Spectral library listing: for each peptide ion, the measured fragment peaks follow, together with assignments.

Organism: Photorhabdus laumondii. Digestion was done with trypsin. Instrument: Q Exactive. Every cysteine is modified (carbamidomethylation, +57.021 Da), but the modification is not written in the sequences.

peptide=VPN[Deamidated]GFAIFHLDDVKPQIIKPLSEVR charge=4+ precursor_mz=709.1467
[
{197.129, 60} "b2"
{213.087, 66} "internal PN[Deamidated]"
{226.119, 40} "internal PQ"
{274.187, 162} "y2"
{339.203, 39} "internal PQI"
{350.703, 53} "y6^2"
{443.216, 105} "internal LDDV"
{580.383, 38} "internal PQIIK"
{601.298, 57} "internal PN[Deamidated]GFAI"
{614.786, 54}
{640.390, 230} "y11^2"
{663.049, 61} "y17^3"
{679.040, 44}
{680.130, 58}
{680.377, 54}
{684.380, 628} "y24^4"
{684.630, 999} "y24^4 13C"
{684.880, 829} "y24^4 13C2"
{700.399, 436} "y6"
{704.440, 43} "y12^2"
{712.071, 49}
{748.366, 67}
{753.972, 87} "y13^2"
{773.780, 57}
{811.488, 53} "y14^2"
{828.495, 137} "y7"
{841.476, 107} "y22^3"
{869.000, 152} "y15^2"
{874.147, 41}
{879.819, 332} "y23^3"
{885.422, 43}
{912.172, 151} "y24^3"
{925.541, 140} "y16^2"
{941.581, 110} "y8"
{954.006, 46}
{994.072, 78} "y17^2"
{1054.665, 47} "y9"
{1067.604, 81}
{1230.578, 39}
{1279.774, 143} "y11"
]
Reliability: 0.90

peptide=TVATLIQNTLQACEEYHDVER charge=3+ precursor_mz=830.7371
[
{173.129, 999} "a2"
{175.119, 132} "y1"
{187.145, 80} "internal TL-CO"
{201.124, 590} "b2"
{215.139, 120} "internal TL"
{216.098, 82} "internal NT"
{242.150, 101} "internal IQ"
{268.166, 232} "internal ATL-H2O"
{272.160, 183} "b3"
{286.176, 87} "internal ATL"
{355.198, 212} "b4-H2O"
{373.209, 140} "b4"
{403.230, 147} "y3"
{450.272, 101}
{468.284, 188} "b5-H2O"
{518.258, 141} "y4"
{559.289, 95}
{654.268, 79} "y10^2"
{655.318, 186} "y5"
{709.788, 80} "y11-NH3^2"
{774.841, 88} "y12^2"
{818.380, 164} "y6"
{825.362, 93} "y13^2"
{882.386, 220} "y14^2"
{929.396, 120}
{935.478, 84}
{936.482, 101}
{937.408, 138} "y15-H2O^2"
{937.907, 344} "y15-NH3^2"
{946.418, 235} "y15^2"
{1002.960, 281} "y16^2"
{1059.502, 102} "y17^2"
{1076.460, 126} "y8"
{1110.525, 114}
{1145.543, 178} "y19^2"
{1236.496, 243} "y9"
{1307.534, 366} "y10"
{1418.567, 92} "y11-NH3"
{1435.592, 286} "y11"
{1548.680, 133} "y12"
]
Reliability: 0.99

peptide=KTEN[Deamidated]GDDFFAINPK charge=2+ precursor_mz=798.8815
[
{120.081, 111} "Imm-F"
{129.103, 847} "y1-H2O"
{147.113, 156} "y1"
{212.139, 69} "b2-H2O"
{213.124, 65} "b2-NH3"
{226.155, 162} "y2-H2O"
{230.150, 129} "b2"
{244.166, 999} "y2"
{313.188, 80}
{315.166, 54}
{326.171, 56}
{341.182, 237} "b3-H2O"
{358.209, 493} "y3"
{359.189, 101} "b3"
{361.245, 65}
{377.203, 75}
{471.293, 96} "y4"
{474.220, 285} "b4"
{522.293, 80}
{540.304, 64}
{542.331, 145} "y5"
{635.378, 65}
{646.267, 60} "b6"
{684.466, 248}
{689.400, 93} "y6"
{761.294, 92} "b7"
{789.876, 101} "precursor-H2O^2"
{790.374, 182} "precursor-NH3^2"
{836.470, 111} "y7"
{908.363, 74} "b8"
{951.500, 67} "y8"
{1055.434, 83} "b9"
{1123.543, 259} "y10"
{1126.471, 188} "b10"
{1221.547, 55} "b11-H2O"
{1238.571, 218} "y11"
{1239.566, 314} "y11 13C"
{1353.598, 187} "b12"
{1367.616, 154} "y12"
{1468.661, 168} "y13"
]
Reliability: 0.99

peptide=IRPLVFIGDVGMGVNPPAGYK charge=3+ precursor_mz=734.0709
[
{189.070, 51} "internal GM"
{201.124, 85}
{229.118, 75}
{233.165, 75}
{246.091, 48} "internal GMG"
{253.166, 88} "b2-NH3"
{270.193, 72} "b2"
{286.140, 75} "internal IGD"
{367.199, 53} "y3"
{420.279, 53} "b7^2"
{433.208, 72} "internal FIGD"
{504.242, 77}
{506.308, 68} "b9^2"
{535.288, 151} "y5"
{579.399, 222} "b5"
{584.349, 64} "b11^2"
{614.330, 80}
{632.341, 999} "y6"
{678.382, 49} "b13^2"
{726.467, 351} "b6"
{728.371, 46}
{729.351, 72} "y7-NH3"
{729.474, 46}
{746.384, 491} "y7"
{757.345, 51}
{839.551, 118} "b7"
{845.453, 95} "y8"
{877.441, 54}
{896.578, 60} "b8"
{902.474, 415} "y9"
{949.531, 64}
{1011.600, 707} "b9"
{1033.512, 96} "y10"
{1090.536, 318} "y11"
{1110.673, 93} "b10"
{1167.693, 329} "b11"
{1231.600, 53}
{1240.586, 52}
{1298.737, 59} "b12"
{1355.749, 132} "b13"
]
Reliability: 0.99

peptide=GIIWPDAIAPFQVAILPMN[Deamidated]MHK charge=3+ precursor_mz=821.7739
[
{171.113, 260} "b2"
{175.119, 160}
{207.113, 193}
{213.087, 142} "internal PD"
{223.156, 121}
{235.108, 194}
{251.150, 214}
{284.125, 334} "internal PDA"
{284.198, 567} "b3"
{304.166, 132}
{345.185, 191}
{355.162, 139}
{369.214, 133}
{373.187, 223} "internal PFQ"
{397.209, 218} "internal PDAI"
{415.211, 175} "y3"
{440.253, 180}
{468.246, 249} "internal PDAIA"
{470.276, 316} "b4"
{530.239, 155} "y4"
{543.294, 156} "internal PFQVA"
{560.270, 150}
{656.388, 127}
{713.352, 139}
{758.331, 999} "y6"
{773.455, 185}
{853.402, 147}
{871.416, 422} "y7"
{885.493, 251}
{955.523, 206}
{959.025, 396}
{959.529, 553}
{984.501, 218} "y8"
{997.524, 132} "y18^2"
{1015.567, 256}
{1055.541, 356} "y9"
{1154.611, 177} "y10"
{1391.762, 262}
{1526.788, 407} "y13"
{1597.832, 124} "y14"
]
Reliability: 0.98

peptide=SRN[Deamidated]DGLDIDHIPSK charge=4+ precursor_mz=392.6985
[
{110.072, 451} "Imm-H"
{129.103, 296} "y1-H2O"
{130.087, 212} "y1-NH3"
{143.118, 229}
{147.113, 279} "y1"
{175.119, 149}
{185.165, 746}
{201.124, 851} "internal LD-CO"
{213.160, 324}
{227.114, 247} "b2-NH3"
{229.118, 154} "internal LD"
{234.145, 238} "y2"
{244.141, 178} "b2"
{251.103, 230}
{251.149, 114} "internal HI"
{253.093, 248} "internal DH"
{291.174, 111} "y5^2"
{299.651, 808}
{308.657, 590}
{331.198, 854} "y3"
{343.209, 917}
{348.688, 340} "y6^2"
{359.168, 152} "b3"
{366.177, 366} "internal IDH"
{405.230, 208} "y7^2"
{444.282, 167} "y4"
{453.210, 126}
{453.738, 107} "y8-H2O^2"
{458.236, 216}
{462.744, 778} "y8^2"
{474.195, 258} "b4"
{481.205, 367} "internal DIDH"
{503.220, 156} "a5"
{531.216, 999} "b5"
{566.293, 104}
{571.321, 745}
{581.343, 105} "y5"
{594.289, 243}
{684.406, 183}
{696.369, 302} "y6"
]
Reliability: 0.95